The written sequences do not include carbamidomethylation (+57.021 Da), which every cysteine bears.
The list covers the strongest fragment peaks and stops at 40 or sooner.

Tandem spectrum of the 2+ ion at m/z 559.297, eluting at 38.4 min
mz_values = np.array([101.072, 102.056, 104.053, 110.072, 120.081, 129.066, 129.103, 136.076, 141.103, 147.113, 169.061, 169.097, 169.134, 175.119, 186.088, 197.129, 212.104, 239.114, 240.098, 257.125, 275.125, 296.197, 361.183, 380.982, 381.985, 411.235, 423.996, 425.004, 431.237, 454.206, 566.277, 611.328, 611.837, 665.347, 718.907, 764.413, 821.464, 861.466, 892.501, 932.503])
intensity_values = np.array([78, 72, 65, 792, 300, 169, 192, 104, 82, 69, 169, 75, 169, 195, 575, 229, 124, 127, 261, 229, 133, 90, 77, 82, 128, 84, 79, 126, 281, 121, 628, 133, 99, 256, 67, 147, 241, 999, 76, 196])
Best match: GQAPVVPYMR
Confidence: confident, 99%
Other candidates: none in contention
Chemical formula: C50H80N14O13S
Theoretical neutral mass: 1116.5750 Da
Precursor neutral mass: 1116.579 Da
Order not fixed by the main ion series: G1-Q2, P7-M9
Identified fragments: 101.072 -> imm. Q, 104.053 -> imm. M, 136.076 -> imm. Y, 141.103 -> int. AP-28, 169.061 -> b_2-17, 169.097 -> int. AP, 169.134 -> int. PV-28, 175.119 -> y_1, 186.088 -> b_2, 197.129 -> int. PV, 239.114 -> b_3-18, 240.098 -> b_3-17, 257.125 -> b_3, 296.197 -> int. PVV, 431.237 -> y_7^2+, 566.277 -> y_4, 665.347 -> y_5, 764.413 -> y_6, 861.466 -> y_7, 932.503 -> y_8

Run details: Sample origin: Homo sapiens. Sample conditions: strain: U2OS; material: cells; method: Q Exactive HF; fraction: F4. Digestion was done with trypsin. Peptides were fragmented with HCD.